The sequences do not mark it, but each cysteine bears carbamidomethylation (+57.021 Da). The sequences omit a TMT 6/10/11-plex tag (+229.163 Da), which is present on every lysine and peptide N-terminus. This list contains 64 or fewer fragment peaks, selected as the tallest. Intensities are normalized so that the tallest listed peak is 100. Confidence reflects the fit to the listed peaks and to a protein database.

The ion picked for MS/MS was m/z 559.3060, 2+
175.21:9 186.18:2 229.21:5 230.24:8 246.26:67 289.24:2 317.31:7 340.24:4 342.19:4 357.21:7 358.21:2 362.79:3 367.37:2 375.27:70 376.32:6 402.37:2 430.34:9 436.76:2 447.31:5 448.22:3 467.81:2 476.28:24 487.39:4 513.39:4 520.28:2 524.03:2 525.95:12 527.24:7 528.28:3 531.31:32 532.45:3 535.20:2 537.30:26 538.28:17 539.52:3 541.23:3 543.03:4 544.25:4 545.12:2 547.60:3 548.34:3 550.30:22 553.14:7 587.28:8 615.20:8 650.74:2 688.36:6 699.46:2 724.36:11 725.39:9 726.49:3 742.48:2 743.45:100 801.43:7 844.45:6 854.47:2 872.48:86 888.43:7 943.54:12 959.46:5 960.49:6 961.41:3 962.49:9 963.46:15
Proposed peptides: {"SLTPDEAR": "medium"}
Measured neutral mass: 1116.597 Da
Fragment ions:
ion	m/z
y1	175.21
y2-NH3	229.21
y2	246.26
a1	289.24
b1	317.31
y3-H2O	357.21
y3	375.27
y3 isotope	376.32
a2	402.37
b2	430.34
b3-H2O	513.39
b3	531.31
b3 isotope	532.45
parent-H2O++	550.30
y5	587.28
y6	688.36
b5	743.45
y7	801.43
a6	844.45
b6-H2O	854.47
b6	872.48
b7	943.54

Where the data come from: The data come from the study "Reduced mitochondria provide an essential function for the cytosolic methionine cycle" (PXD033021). Species of origin: Paratrimastix pyriformis. Sample details: material: cells; tmt channels: differential centrifugation subcellular fractions (LOPIT). Digestion: trypsin. Setup: Orbitrap Fusion, CID. MS2 resolution: low (0.5 m/z tolerance).